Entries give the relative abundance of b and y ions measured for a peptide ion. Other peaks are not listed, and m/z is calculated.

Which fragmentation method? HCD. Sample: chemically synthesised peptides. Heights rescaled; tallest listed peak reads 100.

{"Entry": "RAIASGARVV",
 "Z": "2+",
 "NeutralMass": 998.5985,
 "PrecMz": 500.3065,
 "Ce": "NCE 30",
 "mz": [118.086,217.155,228.146,341.230,392.233,412.267,441.767,499.299,501.314,556.320,588.346,627.357,659.383,772.468,843.505],
 "y": [1,1,1,1,8,1,2,1,100,1,1,1,2,1,3],
 "ann": ["y(1)+","y(2)+","b(2)+","b(3)+","b(8)++","b(4)+","b(9)++","b(5)+","y(5)+","b(6)+","y(6)+","b(7)+","y(7)+","y(8)+","y(9)+"]}

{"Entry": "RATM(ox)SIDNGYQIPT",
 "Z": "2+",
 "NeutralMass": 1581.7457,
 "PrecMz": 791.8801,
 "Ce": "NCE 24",
 "mz": [120.066,217.118,228.146,329.193,330.202,396.189,453.211,458.261,476.229,481.722,563.253,563.261,627.283,676.345,683.825,732.351,792.389,905.415,962.436,1125.499,1253.558,1254.567,1366.642],
 "y": [1,100,1,1,7,1,1,1,1,7,9,9,20,4,14,1,5,2,7,6,13,6,37],
 "ann": ["y(1)+","y(2)+","b(2)+","b(3)+","y(3)+","b(7)++","b(8)++","y(4)+","b(4)+","b(9)++","b(10)++","b(5)+","b(11)++","b(6)+","b(12)++","b(13)++","y(7)+","b(8)+","b(9)+","b(10)+","b(11)+","y(11)+","b(12)+"]}

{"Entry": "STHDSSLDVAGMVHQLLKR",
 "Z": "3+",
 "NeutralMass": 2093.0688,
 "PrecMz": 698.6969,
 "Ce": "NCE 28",
 "mz": [175.119,189.087,303.214,326.146,397.753,441.173,447.288,471.712,507.230,512.808,528.205,529.382,535.741,541.319,576.837,626.371,657.441,683.885,719.325,740.427,783.943,794.500,827.459,843.348,884.972,893.568,953.502,960.486,1013.453,1070.475,1081.630,1152.667,1201.515],
 "y": [29,8,8,25,18,27,13,5,5,10,6,11,9,13,18,33,17,12,7,21,28,33,72,24,100,10,28,15,7,12,15,7,8],
 "ann": ["y(1)+","b(2)+","y(2)+","b(3)+","y(6)++","b(4)+","y(7)++","b(9)++","b(10)++","y(8)++","b(5)+","y(4)+","b(11)++","y(9)++","y(10)++","y(11)++","y(5)+","y(12)++","b(14)++","y(13)++","y(14)++","y(6)+","y(15)++","b(8)+","y(16)++","y(7)+","y(17)++","b(18)++","b(10)+","b(11)+","y(9)+","y(10)+","b(12)+"]}

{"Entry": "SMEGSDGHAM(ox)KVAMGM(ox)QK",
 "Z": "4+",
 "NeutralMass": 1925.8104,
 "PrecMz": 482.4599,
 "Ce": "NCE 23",
 "mz": [147.113,219.080,348.122,390.691,440.879,454.738,479.221,479.228,508.232,527.239,563.774,570.253,610.269,613.933,660.815,681.306,761.844,780.374,790.355],
 "y": [1,24,3,2,9,1,8,8,4,47,3,100,7,9,3,13,3,3,4],
 "ann": ["y(1)+","b(2)+","b(3)+","y(7)++","y(12)+++","y(8)++","y(13)+++","y(4)+","y(14)+++","y(15)+++","y(10)++","y(16)+++","y(5)+","y(17)+++","y(12)++","y(6)+","y(14)++","y(7)+","y(15)++"]}

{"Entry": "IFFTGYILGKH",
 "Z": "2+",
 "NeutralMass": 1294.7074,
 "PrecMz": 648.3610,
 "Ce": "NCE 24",
 "mz": [156.077,261.160,284.172,341.193,394.227,408.228,444.751,454.277,509.276,518.285,566.297,567.361,591.819,729.361,730.425,787.446,842.445,888.494,955.529,1012.550,1035.562,1140.645,1182.631],
 "y": [42,100,4,23,2,19,7,19,18,88,4,13,61,9,11,36,8,42,5,2,74,5,8],
 "ann": ["y(1)+","b(2)+","y(2)+","y(3)+","y(7)++","b(3)+","y(8)++","y(4)+","b(4)+","y(9)++","b(5)+","y(5)+","y(10)++","b(6)+","y(6)+","y(7)+","b(7)+","y(8)+","b(8)+","b(9)+","y(9)+","b(10)+","y(10)+"]}

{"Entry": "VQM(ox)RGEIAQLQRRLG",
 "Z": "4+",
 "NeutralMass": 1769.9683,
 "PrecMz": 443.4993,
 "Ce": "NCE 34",
 "mz": [189.123,228.134,345.224,371.738,435.767,466.276,471.286,515.288,527.828,557.974,592.349,620.860,836.457],
 "y": [7,8,4,6,12,15,47,76,47,100,12,45,7],
 "ann": ["y(2)+","b(2)+","y(3)+","y(6)++","y(7)++","y(12)+++","y(8)++","y(13)+++","y(9)++","y(14)+++","y(10)++","y(11)++","y(14)++"]}

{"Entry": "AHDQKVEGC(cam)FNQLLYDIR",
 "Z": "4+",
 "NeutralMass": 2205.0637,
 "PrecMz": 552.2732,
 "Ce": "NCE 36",
 "mz": [175.119,209.103,288.203,324.130,403.230,452.189,513.227,566.293,643.783,679.377,707.812,792.461,808.395],
 "y": [28,27,100,11,12,7,24,39,11,54,5,14,9],
 "ann": ["y(1)+","b(2)+","y(2)+","b(3)+","y(3)+","b(4)+","b(9)++","y(4)+","b(11)++","y(5)+","b(12)++","y(6)+","b(7)+"]}

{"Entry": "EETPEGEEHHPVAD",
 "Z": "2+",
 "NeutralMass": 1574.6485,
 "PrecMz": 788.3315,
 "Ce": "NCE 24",
 "mz": [259.092,360.140,401.203,608.765,659.289,686.294,721.813,990.428,1216.523],
 "y": [16,14,21,100,57,26,12,14,39],
 "ann": ["b(2)+","b(3)+","y(4)+","y(11)++","y(12)++","b(12)++","b(13)++","y(9)+","y(11)+"]}

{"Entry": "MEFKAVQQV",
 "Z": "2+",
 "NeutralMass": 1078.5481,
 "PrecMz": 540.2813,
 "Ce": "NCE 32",
 "mz": [118.086,246.145,261.090,408.159,410.240,536.254,607.291,672.404,706.359,819.472,834.418,948.515],
 "y": [64,28,100,18,12,11,30,13,39,38,39,22],
 "ann": ["y(1)+","y(2)+","b(2)+","b(3)+","y(7)++","b(4)+","b(5)+","y(6)+","b(6)+","y(7)+","b(7)+","y(8)+"]}

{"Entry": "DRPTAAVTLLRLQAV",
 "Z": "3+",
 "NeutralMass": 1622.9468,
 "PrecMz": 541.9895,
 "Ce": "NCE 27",
 "mz": [118.086,189.123,272.135,306.659,317.182,356.193,406.717,406.771,430.266,457.295,463.259,541.273,586.367,597.851,612.310,654.393,699.451,711.378,718.423,753.941,812.426,812.535,913.583,925.510,1012.651],
 "y": [20,30,1,11,3,10,24,2,3,3,4,10,21,23,70,23,66,46,100,66,13,23,39,6,2],
 "ann": ["y(1)+","y(2)+","b(2)+","b(6)++","y(3)+","b(7)++","b(8)++","y(7)++","y(4)+","y(8)++","b(9)++","b(5)+","y(5)+","b(11)++","b(6)+","b(12)++","y(6)+","b(7)+","b(13)++","b(14)++","b(8)+","y(7)+","y(8)+","b(9)+","y(9)+"]}

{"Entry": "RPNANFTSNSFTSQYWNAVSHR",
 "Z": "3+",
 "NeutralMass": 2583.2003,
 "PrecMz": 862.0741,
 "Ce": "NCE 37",
 "mz": [175.119,254.161,399.210,498.278,545.257,553.284,569.315,683.358,700.353,801.400,869.438,888.432,1002.475,1032.501,1089.507,1160.560,1236.576,1247.592,1348.639],
 "y": [67,8,52,14,42,28,40,74,30,24,100,28,27,97,47,36,11,37,36],
 "ann": ["y(1)+","b(2)+","y(3)+","y(4)+","b(10)++","b(5)+","y(5)+","y(6)+","b(6)+","b(7)+","y(7)+","b(8)+","b(9)+","y(8)+","b(10)+","y(9)+","b(11)+","y(10)+","y(11)+"]}

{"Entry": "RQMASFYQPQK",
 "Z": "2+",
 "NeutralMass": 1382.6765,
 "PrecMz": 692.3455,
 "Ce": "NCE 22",
 "mz": [147.113,275.171,285.167,372.224,416.207,442.708,487.245,500.283,506.737,555.263,574.277,619.293,663.346,721.345,884.408,897.446,1012.467,1099.524,1227.583,1237.578],
 "y": [8,2,1,100,1,3,3,5,2,4,2,3,6,11,13,3,95,1,3,10],
 "ann": ["y(1)+","y(2)+","b(2)+","y(3)+","b(3)+","b(7)++","b(4)+","y(4)+","b(8)++","b(9)++","b(5)+","b(10)++","y(5)+","b(6)+","b(7)+","y(7)+","b(8)+","y(9)+","y(10)+","b(10)+"]}